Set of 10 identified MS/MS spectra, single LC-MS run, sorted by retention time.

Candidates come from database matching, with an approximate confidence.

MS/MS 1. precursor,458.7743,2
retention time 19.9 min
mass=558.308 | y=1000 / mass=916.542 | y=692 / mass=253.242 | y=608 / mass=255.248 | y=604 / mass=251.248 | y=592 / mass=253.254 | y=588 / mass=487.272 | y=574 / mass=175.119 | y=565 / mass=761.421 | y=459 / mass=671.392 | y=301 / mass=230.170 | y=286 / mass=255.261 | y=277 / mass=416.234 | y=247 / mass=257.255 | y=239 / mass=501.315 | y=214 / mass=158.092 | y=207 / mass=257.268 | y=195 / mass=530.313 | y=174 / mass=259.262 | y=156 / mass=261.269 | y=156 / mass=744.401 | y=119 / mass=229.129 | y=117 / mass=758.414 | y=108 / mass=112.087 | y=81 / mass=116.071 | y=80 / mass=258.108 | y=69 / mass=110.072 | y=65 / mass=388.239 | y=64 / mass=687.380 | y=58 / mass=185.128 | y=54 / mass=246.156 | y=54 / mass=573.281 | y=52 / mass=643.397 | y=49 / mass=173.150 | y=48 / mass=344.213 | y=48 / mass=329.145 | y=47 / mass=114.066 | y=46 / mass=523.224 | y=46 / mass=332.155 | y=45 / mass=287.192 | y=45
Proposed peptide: (+229.16)-GEAALAR
Confidence: 99%
Runners-up: none found
Calculated mass: 915.5341 Da; Backbone bonds with an ion: 6 of 6; Precursor neutral mass: 915.534 Da
Assigned peaks: [(175.119, "y1"), (246.156, "y2"), (501.315, "y5"), (287.192, "b1"), (416.234, "b2"), (487.272, "b3"), (558.308, "b4"), (671.392, "b5"), (158.092, "y1-NH3"), (229.129, "y2-NH3"), (388.239, "a2"), (530.313, "a4"), (643.397, "a5"), (916.542, "p"), (112.087, "imm. R-NH3"), (230.170, "cleaved tag")]

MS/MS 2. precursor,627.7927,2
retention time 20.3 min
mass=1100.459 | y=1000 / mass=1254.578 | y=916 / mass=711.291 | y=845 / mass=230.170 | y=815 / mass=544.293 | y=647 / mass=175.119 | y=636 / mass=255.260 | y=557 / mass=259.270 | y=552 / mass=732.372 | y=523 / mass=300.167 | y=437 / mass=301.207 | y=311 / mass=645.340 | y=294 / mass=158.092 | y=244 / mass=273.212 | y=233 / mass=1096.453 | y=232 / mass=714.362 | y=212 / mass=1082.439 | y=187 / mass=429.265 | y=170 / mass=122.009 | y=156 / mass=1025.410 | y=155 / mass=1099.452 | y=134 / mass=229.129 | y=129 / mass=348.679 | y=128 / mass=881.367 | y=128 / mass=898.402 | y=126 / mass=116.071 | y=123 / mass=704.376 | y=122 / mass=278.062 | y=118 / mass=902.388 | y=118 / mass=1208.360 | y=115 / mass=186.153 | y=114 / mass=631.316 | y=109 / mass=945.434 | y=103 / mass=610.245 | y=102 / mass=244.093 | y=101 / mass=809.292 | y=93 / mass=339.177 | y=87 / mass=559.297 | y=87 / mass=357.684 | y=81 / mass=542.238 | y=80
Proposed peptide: [+229.1629]-AQDTSC[+45.9877]QAR
Confidence: 90%
Runners-up: none found
Precursor neutral mass: 1253.571 Da
Assigned peaks: [(175.119, "y1"), (610.245, "y5"), (711.291, "y6"), (301.207, "b1"), (429.265, "b2"), (544.293, "b3"), (645.340, "b4"), (732.372, "b5"), (881.367, "b6"), (158.092, "y1-NH3"), (229.129, "y2-NH3"), (809.292, "y7-NH3"), (714.362, "b5-H2O"), (273.212, "a1"), (704.376, "a5"), (1254.578, "p"), (244.093, "int(QD)"), (278.062, "int(C[+45.9877]Q)"), (230.170, "cleaved tag")]

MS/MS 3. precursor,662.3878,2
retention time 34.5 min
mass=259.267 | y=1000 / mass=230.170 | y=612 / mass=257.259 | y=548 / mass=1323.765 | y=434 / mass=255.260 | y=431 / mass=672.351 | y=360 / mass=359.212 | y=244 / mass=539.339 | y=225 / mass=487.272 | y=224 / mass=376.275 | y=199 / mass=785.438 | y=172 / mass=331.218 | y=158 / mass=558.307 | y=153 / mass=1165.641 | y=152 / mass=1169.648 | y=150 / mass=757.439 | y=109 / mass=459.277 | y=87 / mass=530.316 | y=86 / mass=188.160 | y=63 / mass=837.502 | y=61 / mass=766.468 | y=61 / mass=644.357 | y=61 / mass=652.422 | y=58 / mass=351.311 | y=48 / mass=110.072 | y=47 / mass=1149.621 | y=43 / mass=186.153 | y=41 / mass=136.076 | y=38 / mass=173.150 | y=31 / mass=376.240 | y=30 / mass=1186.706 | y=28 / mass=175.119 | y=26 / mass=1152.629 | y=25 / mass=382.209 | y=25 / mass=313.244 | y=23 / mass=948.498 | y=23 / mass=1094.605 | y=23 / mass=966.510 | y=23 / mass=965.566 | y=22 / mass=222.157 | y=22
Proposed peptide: (+229.16)-EQANIYK(+229.16)
Confidence: 99%
Runners-up: none found
Calculated mass: 1322.7600 Da; Backbone bonds with an ion: 6 of 6; Protein match: Seed maturation protein (KIW84_042425, A0A9D5ASK2); Location: 17-23; Precursor neutral mass: 1322.761 Da
Assigned peaks: [(376.275, "y1"), (539.339, "y2"), (652.422, "y3"), (766.468, "y4"), (837.502, "y5"), (965.566, "y6"), (359.212, "b1"), (487.272, "b2"), (558.307, "b3"), (672.351, "b4"), (785.438, "b5"), (948.498, "b6"), (331.218, "a1"), (459.277, "a2"), (530.316, "a3"), (644.357, "a4"), (757.439, "a5"), (1323.765, "p"), (136.076, "imm. Y"), (230.170, "cleaved tag")]

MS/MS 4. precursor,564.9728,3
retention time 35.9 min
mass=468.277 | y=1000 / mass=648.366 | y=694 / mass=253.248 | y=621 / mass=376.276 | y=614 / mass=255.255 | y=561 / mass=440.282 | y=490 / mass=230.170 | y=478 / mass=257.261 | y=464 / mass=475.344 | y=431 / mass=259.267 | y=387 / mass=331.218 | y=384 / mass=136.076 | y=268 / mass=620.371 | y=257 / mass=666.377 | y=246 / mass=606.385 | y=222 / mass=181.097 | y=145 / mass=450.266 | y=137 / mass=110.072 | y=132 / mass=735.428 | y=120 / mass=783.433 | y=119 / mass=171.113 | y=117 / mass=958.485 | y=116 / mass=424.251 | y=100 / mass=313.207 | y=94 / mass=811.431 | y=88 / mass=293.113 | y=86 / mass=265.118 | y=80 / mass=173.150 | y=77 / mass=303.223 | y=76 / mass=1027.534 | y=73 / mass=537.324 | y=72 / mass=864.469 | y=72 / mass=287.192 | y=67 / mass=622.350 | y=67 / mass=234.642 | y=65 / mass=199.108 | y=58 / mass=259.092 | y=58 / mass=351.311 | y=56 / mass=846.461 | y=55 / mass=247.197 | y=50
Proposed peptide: (+229.16)-THPTYEEMVK(+229.16)
Confidence: 99%
Runners-up: none found
Calculated mass: 1691.8958 Da; Backbone bonds with an ion: 8 of 9; Precursor neutral mass: 1691.897 Da
Assigned peaks: [(376.276, "y1"), (475.344, "y2"), (606.385, "y3"), (735.428, "y4"), (864.469, "y5"), (1027.534, "y6"), (331.218, "b1"), (468.277, "b2"), (234.642, "b2(2+)"), (666.377, "b4"), (958.485, "b6"), (846.461, "y5-H2O"), (450.266, "b2-H2O"), (648.366, "b4-H2O"), (811.431, "b5-H2O"), (303.223, "a1"), (440.282, "a2"), (171.113, "int(PT-CO)"), (181.097, "int(PT-H2O)"), (199.108, "int(PT)"), (259.092, "int(EE)"), (265.118, "int(TY)"), (293.113, "int(YE)"), (110.072, "imm. H"), (136.076, "imm. Y"), (230.170, "cleaved tag")]

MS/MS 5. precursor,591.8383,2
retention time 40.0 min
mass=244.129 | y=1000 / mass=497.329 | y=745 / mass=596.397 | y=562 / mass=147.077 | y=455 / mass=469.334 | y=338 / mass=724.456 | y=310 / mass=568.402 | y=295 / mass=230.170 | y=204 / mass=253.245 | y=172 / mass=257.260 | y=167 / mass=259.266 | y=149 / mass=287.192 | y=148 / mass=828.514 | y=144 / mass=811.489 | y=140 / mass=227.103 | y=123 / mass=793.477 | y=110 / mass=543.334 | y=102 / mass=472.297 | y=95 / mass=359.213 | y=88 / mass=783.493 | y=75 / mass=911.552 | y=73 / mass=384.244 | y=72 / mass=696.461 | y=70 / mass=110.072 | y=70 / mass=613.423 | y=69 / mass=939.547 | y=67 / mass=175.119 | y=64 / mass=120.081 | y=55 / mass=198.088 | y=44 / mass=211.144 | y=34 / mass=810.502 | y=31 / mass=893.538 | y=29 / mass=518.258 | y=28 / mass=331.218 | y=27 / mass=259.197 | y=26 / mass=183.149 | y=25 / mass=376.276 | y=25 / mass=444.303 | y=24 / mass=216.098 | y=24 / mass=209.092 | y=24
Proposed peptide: (+229.16)-GPLVQSQPQ
Confidence: 99%
Runners-up: none found
Calculated mass: 1181.6607 Da; Backbone bonds with an ion: 8 of 8; Protein match: Cupin type-1 domain-containing protein (KIW84_061704, A0A9D4W4Y0); Location: 564-572; Precursor neutral mass: 1181.662 Da
Assigned peaks: [(147.077, "y1"), (244.129, "y2"), (287.192, "b1"), (384.244, "b2"), (497.329, "b3"), (596.397, "b4"), (724.456, "b5"), (811.489, "b6"), (939.547, "b7"), (227.103, "y2-NH3"), (793.477, "b6-H2O"), (259.197, "a1"), (469.334, "a3"), (568.402, "a4"), (696.461, "a5"), (783.493, "a6"), (911.552, "a7"), (183.149, "int(PL-CO)"), (198.088, "int(QS-H2O)"), (211.144, "int(PL)"), (216.098, "int(QS)"), (230.170, "cleaved tag")]

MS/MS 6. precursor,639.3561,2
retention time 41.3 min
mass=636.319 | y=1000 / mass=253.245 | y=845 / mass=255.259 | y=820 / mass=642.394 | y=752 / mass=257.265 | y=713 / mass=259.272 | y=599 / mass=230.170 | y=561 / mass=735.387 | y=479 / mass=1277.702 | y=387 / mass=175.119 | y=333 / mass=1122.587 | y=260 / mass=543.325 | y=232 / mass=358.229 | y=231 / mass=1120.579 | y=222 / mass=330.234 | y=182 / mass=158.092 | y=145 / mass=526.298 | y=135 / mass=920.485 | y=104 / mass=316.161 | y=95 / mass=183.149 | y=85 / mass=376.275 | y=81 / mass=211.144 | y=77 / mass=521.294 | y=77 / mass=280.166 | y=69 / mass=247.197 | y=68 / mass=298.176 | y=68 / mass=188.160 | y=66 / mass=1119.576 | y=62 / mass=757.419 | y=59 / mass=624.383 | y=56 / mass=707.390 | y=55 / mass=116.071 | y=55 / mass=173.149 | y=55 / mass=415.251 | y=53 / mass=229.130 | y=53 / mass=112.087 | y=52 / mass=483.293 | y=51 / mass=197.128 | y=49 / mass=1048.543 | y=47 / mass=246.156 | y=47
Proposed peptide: (+229.16)-QYDVPLSAR
Confidence: 99%
Runners-up: none found
Calculated mass: 1276.6978 Da; Backbone bonds with an ion: 6 of 8; Protein match: Monothiol glutaredoxin-S15 (KIW84_058279, A0A9D4X3F2); Location: 93-101; Precursor neutral mass: 1276.698 Da
Assigned peaks: [(175.119, "y1"), (246.156, "y2"), (543.325, "y5"), (642.394, "y6"), (757.419, "y7"), (920.485, "y8"), (358.229, "b1"), (521.294, "b2"), (636.319, "b3"), (735.387, "b4"), (158.092, "y1-NH3"), (229.130, "y2-NH3"), (316.161, "y3-NH3"), (526.298, "y5-NH3"), (624.383, "y6-H2O"), (330.234, "a1"), (707.390, "a4"), (1277.702, "p"), (183.149, "int(PL-CO)"), (197.128, "int(VP)"), (211.144, "int(PL)"), (280.166, "int(PLS-H2O)"), (298.176, "int(PLS)"), (112.087, "imm. R-NH3"), (230.170, "cleaved tag")]

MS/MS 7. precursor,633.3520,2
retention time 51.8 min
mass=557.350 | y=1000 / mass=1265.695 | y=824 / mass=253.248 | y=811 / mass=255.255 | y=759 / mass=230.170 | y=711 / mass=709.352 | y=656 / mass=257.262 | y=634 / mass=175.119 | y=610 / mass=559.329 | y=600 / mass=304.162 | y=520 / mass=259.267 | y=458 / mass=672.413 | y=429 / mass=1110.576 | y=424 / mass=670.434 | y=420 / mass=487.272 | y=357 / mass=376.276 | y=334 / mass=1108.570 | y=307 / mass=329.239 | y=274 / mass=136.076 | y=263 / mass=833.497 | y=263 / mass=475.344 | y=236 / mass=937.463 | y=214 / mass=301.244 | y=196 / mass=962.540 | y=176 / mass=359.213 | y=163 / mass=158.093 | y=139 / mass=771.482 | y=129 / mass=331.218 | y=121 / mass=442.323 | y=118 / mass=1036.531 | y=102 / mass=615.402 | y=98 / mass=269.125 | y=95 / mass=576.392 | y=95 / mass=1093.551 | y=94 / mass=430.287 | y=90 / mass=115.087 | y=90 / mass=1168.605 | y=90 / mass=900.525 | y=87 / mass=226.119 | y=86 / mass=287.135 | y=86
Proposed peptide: (+229.16)-VLDIYEER
Confidence: 99%
Runners-up: none found
Calculated mass: 1264.6866 Da; Backbone bonds with an ion: 7 of 7; Protein match: glutathione transferase (KIW84_020470, A0A9D4Y5S3); Location: 143-150; Precursor neutral mass: 1264.689 Da
Assigned peaks: [(175.119, "y1"), (304.162, "y2"), (709.352, "y5"), (937.463, "y7"), (329.239, "b1"), (442.323, "b2"), (557.350, "b3"), (670.434, "b4"), (833.497, "b5"), (962.540, "b6"), (158.093, "y1-NH3"), (287.135, "y2-NH3"), (301.244, "a1"), (1265.695, "p"), (136.076, "imm. Y"), (230.170, "cleaved tag")]

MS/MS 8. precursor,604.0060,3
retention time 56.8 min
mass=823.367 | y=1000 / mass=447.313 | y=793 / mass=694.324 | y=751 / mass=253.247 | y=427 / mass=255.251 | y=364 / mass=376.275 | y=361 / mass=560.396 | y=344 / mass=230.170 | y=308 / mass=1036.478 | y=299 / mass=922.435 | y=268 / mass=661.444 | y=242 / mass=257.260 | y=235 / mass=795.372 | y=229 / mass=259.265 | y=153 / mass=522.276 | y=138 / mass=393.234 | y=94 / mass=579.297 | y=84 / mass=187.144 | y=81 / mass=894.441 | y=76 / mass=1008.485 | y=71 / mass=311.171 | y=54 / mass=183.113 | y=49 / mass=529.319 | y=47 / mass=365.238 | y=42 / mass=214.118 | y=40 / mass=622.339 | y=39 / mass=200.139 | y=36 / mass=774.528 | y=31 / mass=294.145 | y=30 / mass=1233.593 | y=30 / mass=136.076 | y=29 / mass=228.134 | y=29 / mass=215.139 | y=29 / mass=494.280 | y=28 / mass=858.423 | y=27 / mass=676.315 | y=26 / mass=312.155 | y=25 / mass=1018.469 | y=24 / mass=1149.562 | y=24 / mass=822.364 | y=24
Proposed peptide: (+229.16)-YEGDEVNLTIAK(+229.16)
Confidence: 99%
Runners-up: none found
Calculated mass: 1808.9926 Da; Backbone bonds with an ion: 11 of 11; Protein match: Annexin (KIW84_022274, A0A9D4YC37); Location: 158-169; Precursor neutral mass: 1808.996 Da
Assigned peaks: [(376.275, "y1"), (447.313, "y2"), (560.396, "y3"), (661.444, "y4"), (774.528, "y5"), (393.234, "b1"), (522.276, "b2"), (579.297, "b3"), (694.324, "b4"), (823.367, "b5"), (922.435, "b6"), (1036.478, "b7"), (1149.562, "b8"), (676.315, "b4-H2O"), (1018.469, "b7-H2O"), (1233.593, "b9-NH3"), (365.238, "a1"), (494.280, "a2"), (795.372, "a5"), (894.441, "a6"), (1008.485, "a7"), (187.144, "int(LT-CO)"), (200.139, "int(NL-CO)"), (214.118, "int(VN)"), (215.139, "int(LT)"), (228.134, "int(NL)"), (136.076, "imm. Y"), (230.170, "cleaved tag")]

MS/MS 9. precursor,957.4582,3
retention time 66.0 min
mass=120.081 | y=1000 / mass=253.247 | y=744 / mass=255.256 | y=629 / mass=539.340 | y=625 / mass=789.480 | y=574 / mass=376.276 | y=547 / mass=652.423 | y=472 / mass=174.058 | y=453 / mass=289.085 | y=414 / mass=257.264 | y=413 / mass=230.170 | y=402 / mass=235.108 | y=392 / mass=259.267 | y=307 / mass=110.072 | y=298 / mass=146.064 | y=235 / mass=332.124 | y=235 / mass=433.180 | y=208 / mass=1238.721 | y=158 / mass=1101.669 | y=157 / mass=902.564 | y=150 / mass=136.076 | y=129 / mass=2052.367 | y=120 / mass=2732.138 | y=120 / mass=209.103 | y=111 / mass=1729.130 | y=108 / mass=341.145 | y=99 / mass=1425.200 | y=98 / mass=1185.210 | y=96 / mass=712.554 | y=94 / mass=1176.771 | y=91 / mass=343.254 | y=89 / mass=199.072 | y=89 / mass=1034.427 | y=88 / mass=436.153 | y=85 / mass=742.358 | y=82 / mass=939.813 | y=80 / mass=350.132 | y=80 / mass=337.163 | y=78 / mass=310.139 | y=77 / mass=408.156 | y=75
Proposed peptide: (+42.01)-MDFSTNGSEESELYHAQIHLYK(+229.16)
Confidence: 90%
Runners-up: none found
Calculated mass: 2869.3432 Da; Backbone bonds with an ion: 10 of 21; Precursor neutral mass: 2869.353 Da
Assigned peaks: [(376.276, "y1"), (539.340, "y2"), (652.423, "y3"), (789.480, "y4"), (902.564, "y5"), (1101.669, "y7"), (1238.721, "y8"), (174.058, "b1"), (289.085, "b2"), (436.153, "b3"), (146.064, "a1"), (408.156, "a3"), (209.103, "int(HA)"), (235.108, "int(FS)"), (332.124, "int(DFS-H2O)"), (337.163, "int(HAQ)"), (350.132, "int(DFS)"), (110.072, "imm. H"), (120.081, "imm. F"), (136.076, "imm. Y"), (230.170, "cleaved tag")]

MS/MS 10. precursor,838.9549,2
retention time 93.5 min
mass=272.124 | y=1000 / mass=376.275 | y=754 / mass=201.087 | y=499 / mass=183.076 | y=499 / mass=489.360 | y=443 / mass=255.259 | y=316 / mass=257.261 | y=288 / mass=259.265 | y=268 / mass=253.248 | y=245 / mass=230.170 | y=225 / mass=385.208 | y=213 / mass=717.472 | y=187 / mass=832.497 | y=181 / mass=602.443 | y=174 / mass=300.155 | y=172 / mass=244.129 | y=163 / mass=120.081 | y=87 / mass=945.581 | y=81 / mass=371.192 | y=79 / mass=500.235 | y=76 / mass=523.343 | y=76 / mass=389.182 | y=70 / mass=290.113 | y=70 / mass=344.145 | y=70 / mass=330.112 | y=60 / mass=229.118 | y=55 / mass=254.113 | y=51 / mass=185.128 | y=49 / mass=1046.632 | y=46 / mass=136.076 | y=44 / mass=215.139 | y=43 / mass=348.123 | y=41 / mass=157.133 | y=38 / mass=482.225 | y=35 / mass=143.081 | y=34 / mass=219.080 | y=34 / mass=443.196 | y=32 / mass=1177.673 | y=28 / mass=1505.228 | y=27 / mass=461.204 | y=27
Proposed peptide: (+42.01)-SAALDMTLDDIIK(+229.16)
Confidence: 99%
Runners-up: none found
Calculated mass: 1675.8905 Da; Backbone bonds with an ion: 11 of 12; Protein match: THO complex subunit 4A (KIW84_075973, A0A9D4VV41); Location: 2-14; Precursor neutral mass: 1675.895 Da
Assigned peaks: [(376.275, "y1"), (489.360, "y2"), (602.443, "y3"), (717.472, "y4"), (832.497, "y5"), (945.581, "y6"), (1046.632, "y7"), (1177.673, "y8"), (201.087, "b2"), (272.124, "b3"), (385.208, "b4"), (500.235, "b5"), (183.076, "b2-H2O"), (254.113, "b3-H2O"), (482.225, "b5-H2O"), (244.129, "a3"), (143.081, "int(AA)"), (157.133, "int(AL-CO)"), (185.128, "int(AL)"), (215.139, "int(TL)"), (229.118, "int(LD)"), (300.155, "int(ALD)"), (330.112, "int(DMT-H2O)"), (344.145, "int(LDD)"), (348.123, "int(DMT)"), (371.192, "int(AALD)"), (461.204, "int(LDMT)"), (230.170, "cleaved tag")]

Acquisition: Sample source (organism): Lathyrus oleraceus subsp. oleraceus. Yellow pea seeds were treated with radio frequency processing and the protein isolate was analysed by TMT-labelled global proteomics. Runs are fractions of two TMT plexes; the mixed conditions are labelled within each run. The sample: material: seed protein isolate. Protease used: trypsin. Spectra were acquired on Q Exactive.